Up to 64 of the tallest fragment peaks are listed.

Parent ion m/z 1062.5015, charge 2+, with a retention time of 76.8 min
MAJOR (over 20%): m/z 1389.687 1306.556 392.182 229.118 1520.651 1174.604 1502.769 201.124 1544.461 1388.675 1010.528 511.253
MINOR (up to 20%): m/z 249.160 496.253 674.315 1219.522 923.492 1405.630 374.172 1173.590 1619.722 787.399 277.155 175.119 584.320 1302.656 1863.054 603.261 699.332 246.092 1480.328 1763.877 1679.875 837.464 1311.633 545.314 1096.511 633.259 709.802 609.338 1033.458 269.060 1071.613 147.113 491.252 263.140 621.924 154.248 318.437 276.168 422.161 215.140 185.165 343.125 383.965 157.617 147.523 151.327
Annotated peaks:
- y1, 147.113
- y4, 511.253
- y5, 674.315
- y6, 787.399
- y8, 1033.458
- y10, 1219.522
- y11, 1306.556
- y12, 1405.630
- y13, 1520.651
- y14, 1619.722
- b2, 229.118
- b3, 392.182
- b3-H2O, 374.172
- a2, 201.124
- internal YI-CO, 249.160
- internal VY, 263.140
- internal YI, 277.155
- internal YIVD, 491.252
Rank 1: EVYIVDVSGEMDLYNSYK [confident]
Elemental formula: C95H142N20O33S
Precursor error: +5.4 ppm
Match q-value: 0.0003
Protein: Anti-sigma factor antagonist (FUT82_07460, A0A0B7H111)
Location: 10-27
Observed mass: 2122.988 Da
Residues whose order the peaks leave open: E1-V2, G9-E10, M11-D12, N15-Y17
Probable second peptide in the scan: EVMNFLSQYSSNLLGYTR/2 at m/z 1061.52, with y1 175.119, y2 276.168, y4 496.253, y5 609.338, y8 923.492, y9 1010.528, y10 1173.590, y12 1388.675

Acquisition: Conditions of this sample: organism: Treponema phagedenis; material: cell pellet. The peptides result from digestion with trypsin. Instrument used: Q Exactive.